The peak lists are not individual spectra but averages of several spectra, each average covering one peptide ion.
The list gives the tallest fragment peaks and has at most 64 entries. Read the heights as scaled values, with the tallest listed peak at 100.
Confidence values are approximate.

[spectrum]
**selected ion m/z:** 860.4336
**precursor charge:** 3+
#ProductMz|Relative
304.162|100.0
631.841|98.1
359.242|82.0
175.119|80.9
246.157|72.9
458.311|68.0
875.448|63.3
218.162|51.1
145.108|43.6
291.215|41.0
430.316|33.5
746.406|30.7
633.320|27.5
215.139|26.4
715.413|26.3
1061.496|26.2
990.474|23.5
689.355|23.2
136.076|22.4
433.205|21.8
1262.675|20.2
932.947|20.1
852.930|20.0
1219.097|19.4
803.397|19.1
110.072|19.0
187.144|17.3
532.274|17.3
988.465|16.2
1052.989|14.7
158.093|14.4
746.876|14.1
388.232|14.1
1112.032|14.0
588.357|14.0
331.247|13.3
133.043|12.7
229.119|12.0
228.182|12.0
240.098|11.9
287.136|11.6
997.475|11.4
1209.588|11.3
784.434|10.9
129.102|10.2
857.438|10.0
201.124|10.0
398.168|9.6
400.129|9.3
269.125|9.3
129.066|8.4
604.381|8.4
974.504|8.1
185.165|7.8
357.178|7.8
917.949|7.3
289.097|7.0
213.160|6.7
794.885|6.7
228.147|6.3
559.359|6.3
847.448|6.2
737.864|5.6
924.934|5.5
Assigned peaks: 175.12 = y1 +R, 304.16 = y2 +E, 433.21 = y3 +E, 532.27 = y4 +V, 633.32 = y5 +T, 746.41 = y6 +L, 990.47 = y8 +DE, 1262.68 = y9 +K[iTRAQ4plex], 631.84 = y9^2+, 689.36 = y10^2+ +D, 803.40 = y12^2+ +NN, 932.95 = y14^2+ +C[Carbamidomethyl]V, 1061.50 = y16^2+ +EQ, 246.16 = b1 +[iTRAQ4plex]-T, 359.24 = b2 +L, 458.31 = b3 +V, 715.41 = b5 +EQ, 875.45 = b6 +C[Carbamidomethyl], 974.50 = b7 +V, 852.93 = b12^2+, 158.09 = y1-NH3, 287.14 = y2-NH3, 737.86 = y11-NH3^2+, 794.89 = y12-NH3^2+, 988.47 = y15-NH3^2+, 1052.99 = y16-NH3^2+, 857.44 = b6-H2O, 218.16 = a1, 331.25 = a2, 430.32 = a3, 847.45 = a6, 185.17 = internal-LV-CO, 187.14 = internal-LT-CO, 201.12 = internal-TV, 213.16 = internal-LV, 215.14 = internal-LT, 229.12 = internal-VE, 289.10 = internal-QC[Carbamidomethyl], 357.18 = internal-VEQ, 388.23 = internal-DK[iTRAQ4plex], 133.04 = C(cam) immonium, 145.11 = cleaved tag
Candidate: [iTRAQ4plex]-TLVEQC[Carbamidomethyl]VNNDK[iTRAQ4plex]DELTVEER - 99%
Modified residues: an iTRAQ 4-plex tag on the N-terminus, carbamidomethylation on C6 and an iTRAQ 4-plex tag on K11; Theoretical neutral mass: 2578.2788 Da; Cleavages seen: 16 of 18

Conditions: Source organism: Plasmodium falciparum. The data were collected using HCD fragmentation.